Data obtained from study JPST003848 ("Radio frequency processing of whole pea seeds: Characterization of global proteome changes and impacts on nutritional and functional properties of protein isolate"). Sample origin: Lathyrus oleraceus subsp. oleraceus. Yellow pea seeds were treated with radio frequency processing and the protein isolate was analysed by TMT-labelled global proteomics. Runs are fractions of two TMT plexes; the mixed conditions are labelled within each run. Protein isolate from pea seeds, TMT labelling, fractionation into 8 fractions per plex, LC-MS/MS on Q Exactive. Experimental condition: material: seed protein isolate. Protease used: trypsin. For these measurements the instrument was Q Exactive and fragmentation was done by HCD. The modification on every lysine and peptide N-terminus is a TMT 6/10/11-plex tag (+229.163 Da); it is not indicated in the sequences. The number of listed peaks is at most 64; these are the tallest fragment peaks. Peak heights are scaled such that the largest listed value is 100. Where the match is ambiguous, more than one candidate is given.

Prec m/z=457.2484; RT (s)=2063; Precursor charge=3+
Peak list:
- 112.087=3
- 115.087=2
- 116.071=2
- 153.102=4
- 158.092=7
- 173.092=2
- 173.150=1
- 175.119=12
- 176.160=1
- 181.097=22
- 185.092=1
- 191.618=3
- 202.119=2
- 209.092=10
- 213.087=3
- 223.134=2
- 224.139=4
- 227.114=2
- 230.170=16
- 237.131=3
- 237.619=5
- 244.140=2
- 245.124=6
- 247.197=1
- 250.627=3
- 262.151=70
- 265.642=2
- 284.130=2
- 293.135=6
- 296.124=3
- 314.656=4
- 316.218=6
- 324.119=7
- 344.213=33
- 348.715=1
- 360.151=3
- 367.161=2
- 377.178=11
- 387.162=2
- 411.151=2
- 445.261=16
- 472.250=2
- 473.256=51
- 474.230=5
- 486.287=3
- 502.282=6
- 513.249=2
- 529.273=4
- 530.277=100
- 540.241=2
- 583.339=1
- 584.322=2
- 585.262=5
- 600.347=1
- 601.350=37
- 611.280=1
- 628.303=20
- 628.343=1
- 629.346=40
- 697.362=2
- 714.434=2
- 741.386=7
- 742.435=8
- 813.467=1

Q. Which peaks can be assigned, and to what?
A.
  530.277 b3
  262.151 y2
  473.256 b2
  629.346 b4
  601.350 a4
  344.213 b1
  181.097 internal T[-18.0106]P
  628.303 y6
  230.170 intact tag
  445.261 a2
  175.119 y1
  377.178 y3
  742.435 b5
  741.386 y7
  158.092 y1-17
  316.218 a1
  245.124 y2-17
  502.282 a3
  237.619 y4^2
  474.230 y4
  314.656 y6^2
  153.102 internal T[-18.0106]P-28
  296.124 internal T[-18.0106]PD
  213.087 internal PD
  360.151 y3-17
  112.087 immonium R-17
  244.140 y2-18
  714.434 a5
  367.161 internal AT[-18.0106]PD
  513.249 b3-17
  540.241 y5-17
  185.092 internal PD-28
  611.280 y6-17
  813.467 b6

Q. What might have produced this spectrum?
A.
#1 NEGVLAT[-18.0106]PDSR (highly likely)